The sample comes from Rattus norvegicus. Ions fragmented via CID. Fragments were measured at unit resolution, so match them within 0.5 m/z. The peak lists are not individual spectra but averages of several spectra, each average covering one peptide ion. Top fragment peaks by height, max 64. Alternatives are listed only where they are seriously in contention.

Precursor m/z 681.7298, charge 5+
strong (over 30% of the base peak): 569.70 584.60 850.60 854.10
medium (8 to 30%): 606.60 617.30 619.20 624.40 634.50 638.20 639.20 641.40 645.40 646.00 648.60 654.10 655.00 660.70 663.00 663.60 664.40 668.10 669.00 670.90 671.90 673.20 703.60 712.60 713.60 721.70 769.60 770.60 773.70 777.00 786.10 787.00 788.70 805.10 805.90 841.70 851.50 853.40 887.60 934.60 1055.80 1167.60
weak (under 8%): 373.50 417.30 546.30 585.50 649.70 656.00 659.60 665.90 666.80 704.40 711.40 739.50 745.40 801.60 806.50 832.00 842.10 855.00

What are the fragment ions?
373.50 [y6 2+] | 417.30 [y3] | 546.30 [y4] | 569.70 [b11 2+ or y15 3+] | 584.60 [y10 2+] | 617.30 [y5] | 634.50 [b12 2+] | 638.20 [b6] | 639.20 [b6 iso1] | 648.60 [y11 2+] | 711.40 [a7] | 739.50 [b7] | 745.40 [y6] | 769.60 [y13 2+] | 777.00 [b15-H2O 2+] | 786.10 [b15 2+] | 805.10 [y14 2+] | 850.60 [b16 2+] | 853.40 [y15 2+] | 934.60 [b18 2+] | 1055.80 [b20 2+] | 1167.60 [y10]

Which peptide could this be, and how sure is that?
* GQEHADTGDRAESSEEPALEKPPLDKAELER (99%)

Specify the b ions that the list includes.
b6, b7, b12, b15, b16, b18 and b20.

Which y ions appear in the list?
y3, y4, y5, y6, y10, y11, y13, y14 and y15.

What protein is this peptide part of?
Torsin-1A-interacting protein 2 (Tor1aip2, Q6P752), residues 71 to 101.

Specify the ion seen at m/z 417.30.
The peak at m/z 417.30 is the ion y3, which here means the last 3 residues (LER), charge 1+.